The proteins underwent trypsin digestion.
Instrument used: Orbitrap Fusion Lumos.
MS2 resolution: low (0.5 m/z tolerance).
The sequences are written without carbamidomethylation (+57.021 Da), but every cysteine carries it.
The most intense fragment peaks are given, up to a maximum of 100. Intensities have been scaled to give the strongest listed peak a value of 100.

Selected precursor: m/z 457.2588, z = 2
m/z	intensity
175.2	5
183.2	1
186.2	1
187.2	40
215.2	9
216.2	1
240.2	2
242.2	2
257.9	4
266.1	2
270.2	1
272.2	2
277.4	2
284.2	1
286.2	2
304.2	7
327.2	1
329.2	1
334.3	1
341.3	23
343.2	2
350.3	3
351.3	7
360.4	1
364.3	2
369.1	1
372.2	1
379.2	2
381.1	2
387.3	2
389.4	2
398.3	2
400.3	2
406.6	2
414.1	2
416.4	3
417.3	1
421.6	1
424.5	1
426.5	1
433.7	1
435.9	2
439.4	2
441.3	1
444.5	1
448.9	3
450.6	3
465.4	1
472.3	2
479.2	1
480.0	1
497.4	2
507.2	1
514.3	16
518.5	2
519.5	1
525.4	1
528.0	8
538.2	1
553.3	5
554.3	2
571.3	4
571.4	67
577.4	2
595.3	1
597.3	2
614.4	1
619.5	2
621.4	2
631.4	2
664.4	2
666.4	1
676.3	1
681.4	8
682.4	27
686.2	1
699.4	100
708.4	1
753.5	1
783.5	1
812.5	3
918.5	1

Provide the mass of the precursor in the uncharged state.
By the relation M = (m/z − 1.00728) × 2, M is 912.503 Da.

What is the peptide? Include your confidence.
TLQGPIER
Confidence: very high, 99%
Runners-up: none close

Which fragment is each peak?
y1 +R = 175.2 | y2 +E = 304.2 | y4 +PI = 514.3 | y4^2 = 257.9 | y5 +G = 571.4 | y6 +Q = 699.4 | y6^2 = 350.3 | y7 +L = 812.5 | b2 +TL = 215.2 | y5-H2O = 553.3 | y6-H2O = 681.4 | y6-NH3 = 682.4 | y6-H2O^2 = 341.3 | a2 = 187.2 | y5-H2O isotope = 554.3

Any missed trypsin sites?
No, none.

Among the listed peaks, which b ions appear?
b2.

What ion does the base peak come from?
The peak at m/z 699.4 is the ion y6, which here means the last 6 residues (QGPIER), charge 1+.

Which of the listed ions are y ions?
y1, y2, y4, y5, y6 and y7.